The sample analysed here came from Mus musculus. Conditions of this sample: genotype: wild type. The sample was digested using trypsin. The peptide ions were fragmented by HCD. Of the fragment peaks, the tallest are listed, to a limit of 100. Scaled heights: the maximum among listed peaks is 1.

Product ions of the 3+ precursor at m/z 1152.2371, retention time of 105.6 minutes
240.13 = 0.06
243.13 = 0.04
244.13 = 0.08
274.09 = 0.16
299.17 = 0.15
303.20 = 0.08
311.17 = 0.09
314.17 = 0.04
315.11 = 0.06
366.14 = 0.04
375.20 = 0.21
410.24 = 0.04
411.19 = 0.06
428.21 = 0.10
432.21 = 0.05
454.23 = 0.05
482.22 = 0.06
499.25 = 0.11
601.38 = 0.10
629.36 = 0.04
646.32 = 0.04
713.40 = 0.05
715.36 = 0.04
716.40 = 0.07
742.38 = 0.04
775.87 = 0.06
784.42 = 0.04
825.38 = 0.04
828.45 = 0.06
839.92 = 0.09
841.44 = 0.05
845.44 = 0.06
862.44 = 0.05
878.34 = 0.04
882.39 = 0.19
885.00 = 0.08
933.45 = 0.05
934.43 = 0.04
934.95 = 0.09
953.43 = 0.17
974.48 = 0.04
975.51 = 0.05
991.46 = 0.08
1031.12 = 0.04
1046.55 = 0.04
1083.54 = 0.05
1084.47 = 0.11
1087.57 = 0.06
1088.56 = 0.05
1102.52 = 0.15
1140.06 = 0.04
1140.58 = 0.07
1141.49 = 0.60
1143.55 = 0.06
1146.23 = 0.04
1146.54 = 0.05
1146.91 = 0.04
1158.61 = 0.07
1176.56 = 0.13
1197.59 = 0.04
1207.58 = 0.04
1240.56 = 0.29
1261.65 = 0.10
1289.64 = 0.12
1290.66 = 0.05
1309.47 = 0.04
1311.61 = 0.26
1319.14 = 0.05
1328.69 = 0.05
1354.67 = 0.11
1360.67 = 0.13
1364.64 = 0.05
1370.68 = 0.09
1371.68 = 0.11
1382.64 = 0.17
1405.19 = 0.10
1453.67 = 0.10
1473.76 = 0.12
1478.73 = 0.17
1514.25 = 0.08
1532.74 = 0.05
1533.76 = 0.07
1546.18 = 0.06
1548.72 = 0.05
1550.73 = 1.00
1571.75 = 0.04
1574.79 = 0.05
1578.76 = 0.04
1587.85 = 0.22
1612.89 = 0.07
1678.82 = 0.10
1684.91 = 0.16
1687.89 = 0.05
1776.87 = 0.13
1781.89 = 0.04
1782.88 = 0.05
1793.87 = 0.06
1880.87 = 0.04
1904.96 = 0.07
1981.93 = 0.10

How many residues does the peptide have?
Peptide length = 34 residues.

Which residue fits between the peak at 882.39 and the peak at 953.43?
The step is 71.04; alanine (A) has residue mass 71.04 and matches it.

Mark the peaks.
375.20 -> y3, 825.38 -> y7, 882.39 -> y8, 953.43 -> y9, 1084.47 -> y10, 1141.49 -> y11, 1240.56 -> y12, 1311.61 -> y13, 1382.64 -> y14, 1453.67 -> y15, 1550.73 -> y16, 775.87 -> y16^2, 1678.82 -> y17, 839.92 -> y17^2, 1793.87 -> y18, 1880.87 -> y19, 1981.93 -> y20, 991.46 -> y20^2, 1083.54 -> y22^2, 1197.59 -> y24^2, 1261.65 -> y25^2, 1319.14 -> y26^2, 1354.67 -> y27^2, 1405.19 -> y28^2, 1478.73 -> y29^2, 1514.25 -> y30^2, 1578.76 -> y31^2, 299.17 -> b3, 428.21 -> b4, 499.25 -> b5, 646.32 -> b6, 933.45 -> b9, 1176.56 -> b11, 1289.64 -> b12, 1360.67 -> b13, 1473.76 -> b14, 1574.79 -> b15, 1776.87 -> b17, 1904.96 -> b18, 1364.64 -> y14-18, 1532.74 -> y16-18, 411.19 -> b4-17, 482.22 -> b5-17, 1146.23 -> prec-18^3, 1146.54 -> prec-17^3, 240.13 -> internal PAA, 243.13 -> internal LE, 244.13 -> internal DK, 311.17 -> internal PAAA, 314.17 -> internal LEA, 410.24 -> internal PAAAV, 432.21 -> internal TSDK

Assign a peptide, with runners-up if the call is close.
ANLEAFTADKDIAITSDKPAAAVGMAGSFTDAER
P(correct): 0.99